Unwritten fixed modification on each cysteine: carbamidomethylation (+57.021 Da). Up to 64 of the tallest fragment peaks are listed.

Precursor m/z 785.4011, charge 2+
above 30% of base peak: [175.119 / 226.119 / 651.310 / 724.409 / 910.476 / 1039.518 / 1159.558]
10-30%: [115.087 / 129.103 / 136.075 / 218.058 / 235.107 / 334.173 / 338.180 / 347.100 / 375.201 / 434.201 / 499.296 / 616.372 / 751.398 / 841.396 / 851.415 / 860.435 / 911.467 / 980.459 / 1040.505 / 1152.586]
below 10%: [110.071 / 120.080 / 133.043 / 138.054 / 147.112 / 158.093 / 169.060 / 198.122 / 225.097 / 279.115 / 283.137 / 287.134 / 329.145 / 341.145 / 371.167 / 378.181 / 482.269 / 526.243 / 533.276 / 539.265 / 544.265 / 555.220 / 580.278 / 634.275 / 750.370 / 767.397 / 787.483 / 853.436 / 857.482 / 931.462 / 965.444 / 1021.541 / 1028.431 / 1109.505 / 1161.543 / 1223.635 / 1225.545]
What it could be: {"ATSSALEGEPQPQVR": 0.90}
Molecular formula: C65H108N20O25
Error: +5.2 ppm
Explained intensity: 29%
Cleavages seen: 8 of 14
Protein match: Apoptosis inducing factor mitochondria associated 1 (AIFM1, A0AC11C3B8)
Species: Ovis aries
Stretches of unproven order: A1-S4, P10-Q11, P12-V14
Assigned peaks: y1-NH3 at 158.093; y1 at 175.119; b4-H2O at 329.145; y4-NH3 at 482.269; y4 at 499.296; y6 at 724.409; y7 at 853.436; y8 at 910.476; y9 at 1039.518; y10 at 1152.586; y11 at 1223.635

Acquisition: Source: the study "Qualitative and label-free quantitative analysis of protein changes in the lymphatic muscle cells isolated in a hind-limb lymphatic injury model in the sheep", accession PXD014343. The sample material stems from Ovis aries. The sample: material: primary lymphatic muscle cells (cultured); medium: DMEM high glucose with 10% fetal bovine serum; pooling: cells pooled from three sheep by leg of origin. Protease used: trypsin. The instrument was Q Exactive.